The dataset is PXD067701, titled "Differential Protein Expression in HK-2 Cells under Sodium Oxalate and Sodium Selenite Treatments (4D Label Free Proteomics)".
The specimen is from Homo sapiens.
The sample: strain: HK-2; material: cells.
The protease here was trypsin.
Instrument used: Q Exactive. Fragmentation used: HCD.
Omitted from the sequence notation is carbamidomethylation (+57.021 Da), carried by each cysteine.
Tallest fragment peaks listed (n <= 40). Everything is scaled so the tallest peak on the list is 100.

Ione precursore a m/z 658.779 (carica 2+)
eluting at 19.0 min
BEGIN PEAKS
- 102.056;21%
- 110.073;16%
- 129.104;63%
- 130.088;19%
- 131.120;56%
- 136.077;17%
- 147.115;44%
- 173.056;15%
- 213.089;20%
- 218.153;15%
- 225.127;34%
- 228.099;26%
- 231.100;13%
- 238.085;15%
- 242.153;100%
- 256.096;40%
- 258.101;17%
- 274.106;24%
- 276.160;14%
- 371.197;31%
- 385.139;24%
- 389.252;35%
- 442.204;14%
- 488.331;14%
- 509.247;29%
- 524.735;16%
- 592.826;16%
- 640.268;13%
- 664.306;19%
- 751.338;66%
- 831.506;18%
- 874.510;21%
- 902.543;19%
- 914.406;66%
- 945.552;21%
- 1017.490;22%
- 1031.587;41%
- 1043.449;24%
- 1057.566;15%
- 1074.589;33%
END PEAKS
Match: DGTEYSCDLEK
Match confidence: almost certain, 99%
Molecular formula: C53H81N13O24S; Intensity explained: 40%; Bond coverage: 7 of 10; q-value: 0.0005; Source protein: Band 4.1-like protein 2 (EPB41L2, O43491); Species: Homo sapiens; Precursor neutral mass: 1315.543 Da; Specificity: one end was not made by the enzyme
Identified fragments: y1 +K 147.115 | y2 +E 276.160 | y5 +CDL 664.306 | y6 +S 751.338 | y7 +Y 914.406 | y8 +E 1043.449 | b2 +DG 173.056 | b3 +T 274.106 | y1-H2O 129.104 | y1-NH3 130.088 | b3-H2O 256.096 | b4-H2O 385.139 | imm. E 102.056 | imm. Y 136.077